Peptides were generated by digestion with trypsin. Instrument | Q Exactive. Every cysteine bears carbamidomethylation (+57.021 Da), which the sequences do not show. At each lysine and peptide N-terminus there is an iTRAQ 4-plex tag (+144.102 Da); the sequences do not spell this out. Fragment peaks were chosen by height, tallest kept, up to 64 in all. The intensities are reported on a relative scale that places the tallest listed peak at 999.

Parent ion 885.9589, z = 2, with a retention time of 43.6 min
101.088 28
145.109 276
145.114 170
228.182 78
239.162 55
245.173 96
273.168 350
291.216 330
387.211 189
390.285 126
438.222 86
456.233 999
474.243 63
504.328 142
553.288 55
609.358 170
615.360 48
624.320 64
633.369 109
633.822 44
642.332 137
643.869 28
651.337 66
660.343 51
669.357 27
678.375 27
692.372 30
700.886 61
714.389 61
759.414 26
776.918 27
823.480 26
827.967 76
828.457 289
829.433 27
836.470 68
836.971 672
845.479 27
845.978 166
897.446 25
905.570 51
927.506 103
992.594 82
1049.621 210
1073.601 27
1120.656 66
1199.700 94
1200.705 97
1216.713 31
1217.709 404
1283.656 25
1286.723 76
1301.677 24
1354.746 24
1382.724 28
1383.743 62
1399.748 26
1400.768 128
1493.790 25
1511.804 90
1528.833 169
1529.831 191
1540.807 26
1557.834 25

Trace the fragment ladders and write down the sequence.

Precursor neutral mass is 1769.903 Da (m/z 885.9589, charge state 2+).

y series | from C-terminus | start H2O + H+ (19.018):
y1 291.216: +272.198 = K(+144.10)
y2 390.285: +99.069 = V
y3 504.328: +114.043 = N
y4 633.369: +129.041 = E
y5 905.570: +272.201 = K(+144.10)
y6 992.594: +87.024 = S
y7 1049.621: +57.027 = G
y8 1120.656: +71.035 = A
y9 1217.709: +97.053 = P
From the last y ion up to MH+: 553.20 = a gap, left open

In the b series, reading runs from the N-terminus and begins at a proton (1.007):
b1 273.168: +272.161 = Q with the terminal +144.10
b2 387.211: +114.043 = N

Joining the ladders at b 387.211 and y 1217.709: 167.00 = S(+79.97)

Matched to QNS(ph)PAGSKENVK, 1769.904 Da calc.

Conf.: almost certain, 99%
Assignments: {"145.109": "tag ion", "245.173": "a1", "273.168": "b1", "291.216": "y1", "387.211": "b2", "390.285": "y2", "456.233": "b3-H3PO4", "504.328": "y3", "553.288": "b4-H3PO4", "609.358": "y9++", "615.360": "y4-H2O", "624.320": "b5-H3PO4", "633.369": "y4", "642.332": "b10-H3PO4++", "643.869": "y10-H3PO4++", "700.886": "y11-H3PO4++", "714.389": "internal PAGSKE", "836.971": "precursor-H3PO4++", "905.570": "y5", "992.594": "y6", "1049.621": "y7", "1120.656": "y8", "1199.700": "y9-H2O", "1200.705": "y9-H2O M+1", "1217.709": "y9", "1283.656": "b10-H3PO4", "1286.723": "y10-H3PO4", "1382.724": "b11-H3PO4", "1400.768": "y11-H3PO4"}